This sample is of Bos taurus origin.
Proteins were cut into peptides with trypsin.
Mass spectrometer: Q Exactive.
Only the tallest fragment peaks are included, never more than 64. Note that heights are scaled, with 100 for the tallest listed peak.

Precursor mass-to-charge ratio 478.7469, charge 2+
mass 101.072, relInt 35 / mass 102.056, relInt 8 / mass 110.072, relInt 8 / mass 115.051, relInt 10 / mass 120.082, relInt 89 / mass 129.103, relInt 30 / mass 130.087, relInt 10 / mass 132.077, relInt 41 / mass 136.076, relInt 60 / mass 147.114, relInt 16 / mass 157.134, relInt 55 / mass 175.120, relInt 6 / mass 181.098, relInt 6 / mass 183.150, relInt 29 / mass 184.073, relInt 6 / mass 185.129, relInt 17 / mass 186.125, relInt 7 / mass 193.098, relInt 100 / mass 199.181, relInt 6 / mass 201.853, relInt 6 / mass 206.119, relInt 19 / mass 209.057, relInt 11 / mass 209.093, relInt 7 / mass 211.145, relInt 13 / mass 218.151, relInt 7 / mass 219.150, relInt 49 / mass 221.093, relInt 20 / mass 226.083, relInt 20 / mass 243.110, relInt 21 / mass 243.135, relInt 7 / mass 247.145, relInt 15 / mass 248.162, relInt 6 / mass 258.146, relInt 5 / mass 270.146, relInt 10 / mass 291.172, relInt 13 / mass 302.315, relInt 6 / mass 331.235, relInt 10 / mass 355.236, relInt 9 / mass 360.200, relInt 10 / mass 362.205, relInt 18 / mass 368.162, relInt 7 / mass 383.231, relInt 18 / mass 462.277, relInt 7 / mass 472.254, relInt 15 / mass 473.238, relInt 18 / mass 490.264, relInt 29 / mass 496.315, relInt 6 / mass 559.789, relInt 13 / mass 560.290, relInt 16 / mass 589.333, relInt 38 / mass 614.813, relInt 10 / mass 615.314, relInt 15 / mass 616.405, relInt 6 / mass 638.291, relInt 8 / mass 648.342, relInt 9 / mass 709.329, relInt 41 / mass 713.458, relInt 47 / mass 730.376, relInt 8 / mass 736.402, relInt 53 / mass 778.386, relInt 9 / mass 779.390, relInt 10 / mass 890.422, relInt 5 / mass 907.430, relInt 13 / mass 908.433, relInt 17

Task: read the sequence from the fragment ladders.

The precursor is at m/z 478.7469, its charge is 2+, and its neutral mass is 955.479 Da.

y series, read from the C-terminus, beginning at water plus a proton (19.018):
y1 147.114: +128.096 = K
y2 248.162: +101.048 = T
y3 362.205: +114.043 = N
y4 490.264: +128.059 = Q
y5 589.333: +99.069 = V
y6 736.402: +147.069 = F
Spacing between the final y ion and MH+: 220.08 = a mass that would fit G + Y

With a proton (1.007) as the starting point, the b ladder from the N-terminus reads:
b2 221.093: +220.086 = a mass that would fit G + Y
b3 368.162: +147.069 = F
b? 709.329: +341.167 = a stretch that the mass alone does not identify
What is left from the last b ion to MH+ less water: 229.15 = a mass that would fit K + T

Partial sequence: [220.086 Da]FVQNTK.

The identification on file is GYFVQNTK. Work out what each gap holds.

GY accounts for the 220.086 gap (calc. 220.085).
The whole peptide comes to 955.476 Da, against 955.479 measured.

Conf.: 99%
Peaks accounted for:
193.098,a2
120.082,immonium F
136.076,immonium Y
736.402,y6
219.150,int FV-28
709.329,b6
589.333,y5
101.072,immonium Q
129.103,y1-18
490.264,y4
243.110,int QN
221.093,b2
362.205,y3
473.238,y4-17
147.114,y1
472.254,y4-18
247.145,int FV
130.087,y1-17
368.162,b3
248.162,y2